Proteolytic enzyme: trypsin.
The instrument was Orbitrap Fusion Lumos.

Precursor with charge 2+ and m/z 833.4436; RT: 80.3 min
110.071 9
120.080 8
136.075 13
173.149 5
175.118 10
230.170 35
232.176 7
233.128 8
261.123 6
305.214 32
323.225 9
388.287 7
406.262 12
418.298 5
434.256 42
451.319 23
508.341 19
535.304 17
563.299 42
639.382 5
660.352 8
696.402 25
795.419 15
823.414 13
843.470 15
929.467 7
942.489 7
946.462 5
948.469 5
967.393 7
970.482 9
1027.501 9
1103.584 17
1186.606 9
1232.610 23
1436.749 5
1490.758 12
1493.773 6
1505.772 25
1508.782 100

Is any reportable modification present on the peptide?
Yes, the peptide is modified: a TMTpro tag on the N-terminus and a TMTpro tag on K9.

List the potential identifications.
(+304.21)-EEPYFGMGK(+304.21)
Certainty: 99%

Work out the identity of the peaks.
120.080: immonium F; 136.075: immonium Y; 233.128: internal PY-CO; 261.123: internal PY; 305.214: whole tag; 406.262: a1; 434.256: b1; 451.319: y1; 508.341: y2; 535.304: a2; 563.299: b2; 639.382: y3; 660.352: b3; 696.402: y4; 795.419: a4; 823.414: b4; 843.470: y5; 942.489: a5; 970.482: b5; 1027.501: b6; 1103.584: y7